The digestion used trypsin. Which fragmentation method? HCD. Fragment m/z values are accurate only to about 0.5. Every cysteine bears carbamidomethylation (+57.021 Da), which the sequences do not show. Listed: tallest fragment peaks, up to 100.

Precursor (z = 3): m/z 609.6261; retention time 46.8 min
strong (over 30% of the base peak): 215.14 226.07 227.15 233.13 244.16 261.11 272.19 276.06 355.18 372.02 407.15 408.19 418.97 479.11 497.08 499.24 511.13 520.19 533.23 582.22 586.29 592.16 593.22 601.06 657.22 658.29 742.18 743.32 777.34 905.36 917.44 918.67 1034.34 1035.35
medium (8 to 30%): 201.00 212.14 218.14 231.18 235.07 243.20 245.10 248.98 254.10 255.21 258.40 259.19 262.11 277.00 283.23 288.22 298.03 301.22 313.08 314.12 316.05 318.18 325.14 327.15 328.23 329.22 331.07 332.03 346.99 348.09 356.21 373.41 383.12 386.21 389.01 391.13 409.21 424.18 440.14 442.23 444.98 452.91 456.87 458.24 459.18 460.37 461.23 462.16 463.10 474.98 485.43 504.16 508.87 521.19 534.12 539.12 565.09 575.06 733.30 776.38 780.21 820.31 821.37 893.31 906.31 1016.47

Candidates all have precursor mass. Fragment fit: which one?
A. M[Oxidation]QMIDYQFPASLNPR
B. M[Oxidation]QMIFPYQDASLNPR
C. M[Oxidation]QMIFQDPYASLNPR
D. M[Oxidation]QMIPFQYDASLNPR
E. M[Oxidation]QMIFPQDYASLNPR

C fits best. Compare the matched b and y ions: 10 for A, 10 for B, 13 for C, 10 for D and 11 for E.

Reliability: 0.95
Alternative assignments: MQM[Oxidation]IFQDPYASLNPR (0.05)
Annotated peaks, assuming the first: [(254.10, "y2-H2O"), (272.19, "y2"), (276.06, "b2"), (386.21, "y3"), (407.15, "b3"), (459.18, "y8++"), (499.24, "y4"), (504.16, "b8++"), (520.19, "b4"), (521.19, "b4 iso1"), (586.29, "y5"), (657.22, "y6"), (658.29, "y6 iso1"), (776.38, "y13++"), (777.34, "b6-H2O"), (820.31, "y7"), (917.44, "y8")]